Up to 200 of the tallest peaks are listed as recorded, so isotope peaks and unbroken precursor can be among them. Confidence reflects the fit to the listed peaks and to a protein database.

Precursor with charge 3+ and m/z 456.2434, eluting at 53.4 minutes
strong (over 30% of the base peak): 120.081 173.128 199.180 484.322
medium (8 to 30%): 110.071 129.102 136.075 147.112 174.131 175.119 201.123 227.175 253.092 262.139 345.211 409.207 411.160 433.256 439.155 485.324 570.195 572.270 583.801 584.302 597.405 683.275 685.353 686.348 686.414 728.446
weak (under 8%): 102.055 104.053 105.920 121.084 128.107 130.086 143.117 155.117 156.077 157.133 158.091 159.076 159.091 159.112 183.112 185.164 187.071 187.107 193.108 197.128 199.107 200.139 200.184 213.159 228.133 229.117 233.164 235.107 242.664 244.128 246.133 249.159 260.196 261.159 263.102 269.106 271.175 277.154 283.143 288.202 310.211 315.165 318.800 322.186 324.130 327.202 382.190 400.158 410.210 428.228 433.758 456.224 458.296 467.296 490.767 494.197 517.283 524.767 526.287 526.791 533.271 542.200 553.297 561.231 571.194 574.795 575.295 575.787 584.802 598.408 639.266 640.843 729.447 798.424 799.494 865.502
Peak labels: 104.053 -> immonium M; 110.071 -> immonium H; 158.091 -> y1-NH3; 159.076 -> int. DA-CO; 173.128 -> a2; 174.131 -> a2 13C; 175.119 -> y1; 183.112 -> b2-H2O; 185.164 -> int. VL-CO; 187.071 -> int. DA; 197.128 -> int. PV; 201.123 -> b2; 213.159 -> int. VL; 229.117 -> int. LD; 242.664 -> y4(2+); 253.092 -> int. DH; 269.106 -> int. HM; 271.175 -> y2-NH3; 288.202 -> y2; 310.211 -> int. LPV; 324.130 -> int. ADH; 382.190 -> int. HML; 433.256 -> y7(2+); 433.758 -> y7(2+) 13C; 439.155 -> int. DADH; 467.296 -> y4-NH3; 484.322 -> y4; 485.324 -> y4 13C; 490.767 -> y8(2+); 517.283 -> y9-H2O(2+); 526.287 -> y9(2+); 526.791 -> y9(2+) 13C; 574.795 -> y10-H2O(2+); 575.295 -> y10-H2O(2+) 13C; 583.801 -> y10(2+); 584.302 -> y10(2+) 13C; 584.802 -> y10(2+) 13C2; 597.405 -> y5; 598.408 -> y5 13C; 639.266 -> b6; 728.446 -> y6; 729.447 -> y6 13C; 865.502 -> y7
Peptide matches:
  SLDADHMLPVLR (99%)
PTMs: none; Elemental formula: C59H99N17O18S; Calculated monoisotopic mass: 1365.7075 Da; Mass error: +0.7 ppm; Backbone bonds with an ion: 9 of 11; Measured neutral mass: 1365.708 Da; Order not fixed by the main ion series: S1-L2, P9-V10

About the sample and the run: Organism: Actinia fragacea. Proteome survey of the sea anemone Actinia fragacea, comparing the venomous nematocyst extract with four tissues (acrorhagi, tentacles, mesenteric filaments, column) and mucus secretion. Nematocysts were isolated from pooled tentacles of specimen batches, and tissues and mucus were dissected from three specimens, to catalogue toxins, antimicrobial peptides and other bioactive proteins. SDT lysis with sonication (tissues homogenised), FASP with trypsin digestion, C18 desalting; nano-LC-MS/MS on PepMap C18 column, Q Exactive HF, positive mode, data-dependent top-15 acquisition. Enzyme: trypsin. Tandem mass spectra were obtained on Q Exactive HF.